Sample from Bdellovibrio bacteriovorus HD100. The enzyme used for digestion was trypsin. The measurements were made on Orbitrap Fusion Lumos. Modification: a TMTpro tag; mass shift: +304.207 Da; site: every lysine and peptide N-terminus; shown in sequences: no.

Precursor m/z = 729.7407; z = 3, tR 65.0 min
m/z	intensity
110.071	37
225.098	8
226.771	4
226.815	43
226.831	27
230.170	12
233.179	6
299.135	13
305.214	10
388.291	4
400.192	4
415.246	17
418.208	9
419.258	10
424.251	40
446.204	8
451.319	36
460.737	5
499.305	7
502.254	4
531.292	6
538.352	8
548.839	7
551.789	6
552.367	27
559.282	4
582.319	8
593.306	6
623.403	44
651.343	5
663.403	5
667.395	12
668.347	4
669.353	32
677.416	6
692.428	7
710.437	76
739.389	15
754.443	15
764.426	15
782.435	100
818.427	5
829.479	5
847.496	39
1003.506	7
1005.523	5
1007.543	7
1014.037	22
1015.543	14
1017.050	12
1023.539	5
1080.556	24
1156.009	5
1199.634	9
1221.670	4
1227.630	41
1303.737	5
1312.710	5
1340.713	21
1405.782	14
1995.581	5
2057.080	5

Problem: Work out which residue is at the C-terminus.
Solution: Lysine (K)

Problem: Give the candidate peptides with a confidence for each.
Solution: NYSLPSGGFIHSATK
Confidence: 99%

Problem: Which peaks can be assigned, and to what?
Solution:
110.071	imm(H)
225.098	internal-HS
299.135	internal-PSGG
305.214	cleaved tag
415.246	y_5-H2O++
419.258	b_1
424.251	y_5++
446.204	internal-PSGGF
451.319	y_1
552.367	y_2
582.319	b_2
623.403	y_3
651.343	b_3-H2O
669.353	b_3
692.428	y_4-H2O
710.437	y_4
739.389	b_11++
754.443	a_4
764.426	b_4-H2O
782.435	b_4
818.427	b_13++
829.479	y_5-H2O
847.496	y_5
1005.523	b_7-H2O
1023.539	b_7
1080.556	b_8
1199.634	a_9
1227.630	b_9
1340.713	b_10
1405.782	y_11

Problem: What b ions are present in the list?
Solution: b1, b2, b3, b4, b7, b8, b9, b10, b11 and b13.

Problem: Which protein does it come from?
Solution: Mannose-6-phosphate isomerase (manA, Q6MJ64), residues 84 to 98.